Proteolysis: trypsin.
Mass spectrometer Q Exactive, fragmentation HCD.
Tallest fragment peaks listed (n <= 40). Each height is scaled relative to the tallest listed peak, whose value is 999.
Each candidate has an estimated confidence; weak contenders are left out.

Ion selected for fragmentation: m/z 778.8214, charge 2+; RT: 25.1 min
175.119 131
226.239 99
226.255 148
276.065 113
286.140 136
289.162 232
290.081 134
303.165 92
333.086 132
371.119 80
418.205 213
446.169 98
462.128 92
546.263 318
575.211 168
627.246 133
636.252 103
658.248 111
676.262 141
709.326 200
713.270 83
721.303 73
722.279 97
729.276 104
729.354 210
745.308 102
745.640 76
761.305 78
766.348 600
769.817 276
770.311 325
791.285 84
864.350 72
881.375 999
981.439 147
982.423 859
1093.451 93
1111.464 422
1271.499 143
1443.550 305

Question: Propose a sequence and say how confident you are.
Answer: IGDC[Carbamidomethyl]ETN[Deamidated]GYQENR - 0.99

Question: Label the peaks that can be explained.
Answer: y1 = 175.119, y2 = 289.162, y3 = 418.205, y4 = 546.263, y5 = 709.326, y6 = 766.348, y7 = 881.375, y8 = 982.423, y9 = 1111.464, y10 = 1271.499, y10++ = 636.252, y12 = 1443.550, y12++ = 722.279, b3 = 286.140, b4 = 446.169, b5 = 575.211, b6 = 676.262, b7 = 791.285, y7-NH3 = 864.350, y9-H2O = 1093.451, y10-H2O++ = 627.246, y12-H2O++ = 713.270, b6-H2O = 658.248, prec-H2O++ = 769.817, prec-NH3++ = 770.311, int(DC[Carbamidomethyl]) = 276.065, int(C[Carbamidomethyl]E) = 290.081, int(GDC[Carbamidomethyl]) = 333.086, int(GDC[Carbamidomethyl]E) = 462.128

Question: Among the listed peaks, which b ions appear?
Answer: b3, b4, b5, b6 and b7.

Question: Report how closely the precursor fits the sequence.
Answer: Taking 778.8177 as the calculated m/z, the error equals +4.7 ppm.